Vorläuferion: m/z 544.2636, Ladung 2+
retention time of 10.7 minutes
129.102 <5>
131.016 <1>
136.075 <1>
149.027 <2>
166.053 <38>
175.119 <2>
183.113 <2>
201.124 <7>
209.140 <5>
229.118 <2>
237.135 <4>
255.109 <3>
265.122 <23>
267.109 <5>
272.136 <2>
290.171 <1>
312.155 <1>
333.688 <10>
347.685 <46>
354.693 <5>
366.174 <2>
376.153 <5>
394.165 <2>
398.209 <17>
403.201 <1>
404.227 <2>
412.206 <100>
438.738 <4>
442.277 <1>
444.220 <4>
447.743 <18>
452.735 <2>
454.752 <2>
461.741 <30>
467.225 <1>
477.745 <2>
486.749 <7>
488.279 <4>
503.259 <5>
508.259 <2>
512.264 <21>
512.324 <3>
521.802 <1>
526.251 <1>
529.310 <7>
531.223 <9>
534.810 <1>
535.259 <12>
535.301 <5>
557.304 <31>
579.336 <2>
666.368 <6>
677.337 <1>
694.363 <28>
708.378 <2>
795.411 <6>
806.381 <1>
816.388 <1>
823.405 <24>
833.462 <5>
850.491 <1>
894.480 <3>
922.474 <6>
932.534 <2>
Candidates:
1) DRTAIHEVM(+15.99) (very strong)
Modified residues: oxidation on M9
Calculated monoisotopic mass: 1086.5128 Da
Error: -0.1 ppm
Matched intensity: 79%
Backbone bonds with an ion: 7 of 8
Order not fixed by the main ion series: T3-A4
Explained peaks: 166.053 is y(1), 265.122 is y(2), 394.165 is y(3), 531.223 is y(4), 816.388 is y(7), 486.749 is y(8)²⁺, 272.136 is b(2), 444.220 is b(4), 557.304 is b(5), 694.363 is b(6), 347.685 is b(6)²⁺, 823.405 is b(7), 412.206 is b(7)²⁺, 922.474 is b(8), 461.741 is b(8)²⁺, 201.124 is y(2)-CH4SO, 376.153 is y(3)-H2O, 467.225 is y(4)-CH4SO, 454.752 is y(8)-CH4SO²⁺, 477.745 is y(8)-H2O²⁺, 255.109 is b(2)-NH3, 677.337 is b(6)-NH3, 806.381 is b(7)-NH3, 403.201 is b(7)-H2O²⁺, 452.735 is b(8)-H2O²⁺, 529.310 is a(5), 666.368 is a(6), 795.411 is a(7), 894.480 is a(8), 512.264 is prec-CH4SO²⁺, 535.259 is prec-H2O²⁺, 229.118 is EV internal, 267.109 is HE internal, 366.174 is HEV internal, 442.277 is RTAI internal

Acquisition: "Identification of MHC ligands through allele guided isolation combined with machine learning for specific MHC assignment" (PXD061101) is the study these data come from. In terms of species, the sample is from Homo sapiens. These peptides were analyzed without prior protease digestion. Tandem mass spectra were obtained on Q Exactive by means of HCD fragmentation.